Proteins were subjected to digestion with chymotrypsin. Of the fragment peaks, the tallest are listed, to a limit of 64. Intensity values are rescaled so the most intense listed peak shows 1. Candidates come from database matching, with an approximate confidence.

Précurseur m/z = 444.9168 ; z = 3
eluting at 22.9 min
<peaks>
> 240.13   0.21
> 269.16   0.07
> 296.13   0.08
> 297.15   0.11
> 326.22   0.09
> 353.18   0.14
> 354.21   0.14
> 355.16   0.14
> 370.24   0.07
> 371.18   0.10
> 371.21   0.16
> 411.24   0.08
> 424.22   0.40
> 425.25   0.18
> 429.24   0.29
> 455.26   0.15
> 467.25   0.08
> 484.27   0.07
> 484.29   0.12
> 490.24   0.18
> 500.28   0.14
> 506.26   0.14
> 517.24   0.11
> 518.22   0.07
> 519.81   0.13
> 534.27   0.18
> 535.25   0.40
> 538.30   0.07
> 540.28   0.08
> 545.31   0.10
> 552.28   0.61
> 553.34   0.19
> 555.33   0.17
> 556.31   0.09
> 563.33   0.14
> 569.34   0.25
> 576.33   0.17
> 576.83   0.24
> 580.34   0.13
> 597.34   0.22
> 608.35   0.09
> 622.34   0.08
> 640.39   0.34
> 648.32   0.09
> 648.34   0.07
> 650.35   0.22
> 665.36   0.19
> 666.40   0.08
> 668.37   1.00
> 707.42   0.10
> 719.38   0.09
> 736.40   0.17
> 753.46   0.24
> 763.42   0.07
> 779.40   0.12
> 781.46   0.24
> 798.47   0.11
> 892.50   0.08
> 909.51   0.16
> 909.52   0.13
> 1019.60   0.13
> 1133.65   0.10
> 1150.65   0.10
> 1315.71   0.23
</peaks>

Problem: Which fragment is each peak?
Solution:
296.13 → y2+
424.22 → y3+
552.28 → y4+
665.36 → y5+
736.40 → y6+
545.31 → y10++
429.24 → b4+
597.34 → b6+
668.37 → b7+
781.46 → b8+
909.51 → b9+
455.26 → b9++
576.33 → b11++
534.27 → y4-H2O+
535.25 → y4-NH3+
648.34 → y5-NH3+
354.21 → b3-H2O+
411.24 → b4-H2O+
892.50 → b9-NH3+
1019.60 → b10-H2O+
1133.65 → b11-H2O+
569.34 → a6+
753.46 → a8+
240.13 → internal PAA
297.15 → internal GPAA
370.24 → internal IQK
371.21 → internal QKN
484.29 → internal IQKN

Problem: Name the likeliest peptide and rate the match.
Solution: DKKGPAAIQKNY (near certain, 99%)